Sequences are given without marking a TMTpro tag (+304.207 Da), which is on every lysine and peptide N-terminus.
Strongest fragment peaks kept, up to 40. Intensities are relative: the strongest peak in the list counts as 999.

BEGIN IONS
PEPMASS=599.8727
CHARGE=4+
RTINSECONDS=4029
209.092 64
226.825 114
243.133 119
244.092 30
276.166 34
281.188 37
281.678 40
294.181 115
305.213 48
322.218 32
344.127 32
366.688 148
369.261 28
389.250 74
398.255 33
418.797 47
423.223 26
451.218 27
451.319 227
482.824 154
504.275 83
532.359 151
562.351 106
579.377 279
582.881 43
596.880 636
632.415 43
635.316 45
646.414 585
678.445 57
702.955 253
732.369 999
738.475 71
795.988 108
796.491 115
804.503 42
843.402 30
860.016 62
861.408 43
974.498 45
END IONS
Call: KVQVEVLADQVQK
Reliability: 99%
Lower-ranked matches: none found
Theoretical neutral mass: 2395.4620 Da
Error: -0.1 ppm
Explained intensity: 57%
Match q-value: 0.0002
From protein: DUF2796 domain-containing protein (Bd1110, Q6MNX0)
Position in protein: 139-151
Protein's organism: Bdellovibrio bacteriovorus
Precursor neutral mass: 2395.462 Da
Residues the ladder does not order: none
Peak annotations: y(1) = 451.32, y(2) = 579.38, y(3) = 678.45, b(1)++ = 369.26, b(2)++ = 418.80, b(3)++ = 482.82, b(4)++ = 532.36, b(5)++ = 596.88, b(6)++ = 646.41, b(7)++ = 702.96, b(8)++ = 738.48, b(9)++ = 795.99, b(10)++ = 860.02, y(2)-NH3 = 562.35, y(2)-NH3++ = 281.68, internal-DQ = 244.09, whole tag = 305.21, b(9)++ isotope = 796.49

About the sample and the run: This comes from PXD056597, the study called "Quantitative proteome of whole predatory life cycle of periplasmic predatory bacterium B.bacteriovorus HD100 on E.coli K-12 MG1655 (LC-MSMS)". The sample derives from Bdellovibrio bacteriovorus HD100. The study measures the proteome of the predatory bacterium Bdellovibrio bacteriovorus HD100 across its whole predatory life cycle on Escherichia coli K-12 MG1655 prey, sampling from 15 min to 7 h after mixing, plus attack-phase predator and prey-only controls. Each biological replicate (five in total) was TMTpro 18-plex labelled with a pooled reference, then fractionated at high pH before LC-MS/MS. Conditions of this sample: strain: HD100 and K-12 MG1655; material: cell pellet; genotype: wild type; medium: Ca/HEPES buffer. For digestion, trypsin was used. Run on Orbitrap Fusion Lumos.